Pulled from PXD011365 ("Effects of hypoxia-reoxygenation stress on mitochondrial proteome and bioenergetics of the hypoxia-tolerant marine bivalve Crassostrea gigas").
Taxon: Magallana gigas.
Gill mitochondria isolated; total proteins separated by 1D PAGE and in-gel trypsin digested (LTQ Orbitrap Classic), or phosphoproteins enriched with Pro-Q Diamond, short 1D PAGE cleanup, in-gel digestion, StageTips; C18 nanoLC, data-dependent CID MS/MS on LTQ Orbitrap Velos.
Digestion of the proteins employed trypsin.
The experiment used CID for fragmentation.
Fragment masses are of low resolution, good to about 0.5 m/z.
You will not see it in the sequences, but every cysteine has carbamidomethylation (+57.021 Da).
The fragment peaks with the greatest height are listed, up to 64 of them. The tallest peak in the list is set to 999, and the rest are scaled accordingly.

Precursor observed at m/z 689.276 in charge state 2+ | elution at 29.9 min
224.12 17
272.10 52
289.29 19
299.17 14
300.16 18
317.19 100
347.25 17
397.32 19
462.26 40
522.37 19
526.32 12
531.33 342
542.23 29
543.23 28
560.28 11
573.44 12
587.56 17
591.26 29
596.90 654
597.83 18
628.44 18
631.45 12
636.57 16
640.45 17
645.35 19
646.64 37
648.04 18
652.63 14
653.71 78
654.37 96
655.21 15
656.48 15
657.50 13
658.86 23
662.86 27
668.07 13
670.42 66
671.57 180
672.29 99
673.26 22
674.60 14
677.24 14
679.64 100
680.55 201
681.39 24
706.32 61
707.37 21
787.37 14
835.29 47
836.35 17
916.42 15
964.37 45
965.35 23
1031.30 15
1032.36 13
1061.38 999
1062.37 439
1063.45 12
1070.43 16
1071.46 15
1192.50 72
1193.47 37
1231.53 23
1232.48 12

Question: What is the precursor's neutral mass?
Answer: 1376.537 Da, the result of (m/z minus 1.00728) times 2.

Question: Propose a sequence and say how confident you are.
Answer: ANMPEEDEDAEK
Confidence: near certain

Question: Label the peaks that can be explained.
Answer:
- b3, 317.19
- y4, 462.26
- y9^2, 531.33
- b5, 543.23
- y5, 591.26
- y10^2, 596.90
- y11^2, 653.71
- b6, 672.29
- b6 M+1, 673.26
- prec-H2O^2, 680.55
- y6, 706.32
- y6 M+1, 707.37
- y7, 835.29
- y7 M+1, 836.35
- y8, 964.37
- y8 M+1, 965.35
- y9, 1061.38
- y9 M+1, 1062.37
- y10, 1192.50
- y10 M+1, 1193.47
- b11, 1231.53
- b11 M+1, 1232.48

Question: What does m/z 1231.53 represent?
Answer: The ion b11 accounts for m/z 1231.53: the first 11 residues (ANMPEEDEDAE), charge 1+.

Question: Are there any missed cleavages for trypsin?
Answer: No, none.